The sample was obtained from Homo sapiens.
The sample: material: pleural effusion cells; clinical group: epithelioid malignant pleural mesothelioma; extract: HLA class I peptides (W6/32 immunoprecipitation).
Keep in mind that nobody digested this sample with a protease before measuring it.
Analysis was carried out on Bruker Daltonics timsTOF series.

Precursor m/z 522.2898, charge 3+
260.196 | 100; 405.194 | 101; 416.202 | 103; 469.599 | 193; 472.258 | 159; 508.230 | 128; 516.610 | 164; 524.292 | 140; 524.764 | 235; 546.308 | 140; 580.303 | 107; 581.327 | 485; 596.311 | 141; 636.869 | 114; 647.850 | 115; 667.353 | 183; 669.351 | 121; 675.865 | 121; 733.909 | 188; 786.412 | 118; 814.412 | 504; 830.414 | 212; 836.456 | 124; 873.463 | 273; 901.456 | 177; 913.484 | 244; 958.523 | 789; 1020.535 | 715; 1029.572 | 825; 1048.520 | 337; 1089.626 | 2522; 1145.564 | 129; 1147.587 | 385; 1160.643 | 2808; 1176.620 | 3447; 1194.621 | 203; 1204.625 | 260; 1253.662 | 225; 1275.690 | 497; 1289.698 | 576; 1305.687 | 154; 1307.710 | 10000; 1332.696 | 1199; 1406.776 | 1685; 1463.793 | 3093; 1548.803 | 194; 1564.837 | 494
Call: TGVFAPRPSTGPHKL
Confidence in the match: confident
Precursor error: -2.9 ppm
Intensity explained: 56%
Peak identities: y2 = 260.196 | y13+++ = 469.599 | int. FAPR = 472.258 | precursor-NH3+++ = 516.610 | int. PRPSTG = 596.311 | y8 = 836.456 | b9 = 913.484 | y11 = 1160.643 | y12-H2O = 1289.698 | y12 = 1307.710 | y13 = 1406.776 | y14 = 1463.793 | precursor = 1564.837